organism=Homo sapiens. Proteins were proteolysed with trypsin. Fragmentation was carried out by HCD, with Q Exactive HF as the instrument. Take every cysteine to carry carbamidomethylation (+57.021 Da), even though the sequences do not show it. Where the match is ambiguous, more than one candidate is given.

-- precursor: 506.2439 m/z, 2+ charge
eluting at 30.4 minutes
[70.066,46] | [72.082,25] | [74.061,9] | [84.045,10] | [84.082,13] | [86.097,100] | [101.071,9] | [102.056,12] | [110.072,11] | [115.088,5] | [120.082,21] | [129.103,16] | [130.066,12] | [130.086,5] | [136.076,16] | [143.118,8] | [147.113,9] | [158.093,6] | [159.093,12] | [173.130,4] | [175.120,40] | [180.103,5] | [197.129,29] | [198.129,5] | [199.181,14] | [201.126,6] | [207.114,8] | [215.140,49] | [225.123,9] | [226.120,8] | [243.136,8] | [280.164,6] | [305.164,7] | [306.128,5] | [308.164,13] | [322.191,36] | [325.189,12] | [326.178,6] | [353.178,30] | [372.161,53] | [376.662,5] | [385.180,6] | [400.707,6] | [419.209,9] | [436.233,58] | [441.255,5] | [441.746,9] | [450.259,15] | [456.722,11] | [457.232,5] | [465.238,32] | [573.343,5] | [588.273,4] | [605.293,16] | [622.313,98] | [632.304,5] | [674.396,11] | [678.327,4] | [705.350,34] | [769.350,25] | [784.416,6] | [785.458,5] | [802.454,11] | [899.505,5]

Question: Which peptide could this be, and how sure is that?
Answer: ELM[Oxidation]WNFR
Posterior probability: 99%

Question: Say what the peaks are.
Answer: {"y1": 175.120, "y2": 322.191, "y3": 436.233, "y4": 622.313, "y5": 769.350, "y5(2+)": 385.180, "b2": 243.136, "y1-NH3": 158.093, "y2-NH3": 305.164, "y3-NH3": 419.209, "y4-NH3": 605.293, "y5-CH4SO": 705.350, "y5-CH4SO(2+)": 353.178, "y5-NH3(2+)": 376.662, "b2-H2O": 225.123, "b3-H2O": 372.161, "a1": 102.056, "a2": 215.140, "imm E-H2O": 84.045, "imm L/I": 86.097, "imm F": 120.082, "imm W": 159.093}

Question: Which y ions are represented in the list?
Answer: y1, y2, y3, y4 and y5.

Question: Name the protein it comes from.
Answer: Acyl-coenzyme A synthetase ACSM2A, mitochondrial (ACSM2A, Q08AH3), residues 78 to 84; number of other genes with the same peptide: 1.

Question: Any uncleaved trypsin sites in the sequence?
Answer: No site was missed.

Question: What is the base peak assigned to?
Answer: The peak at m/z 86.097 is imm L/I: the immonium ion of leucine or isoleucine.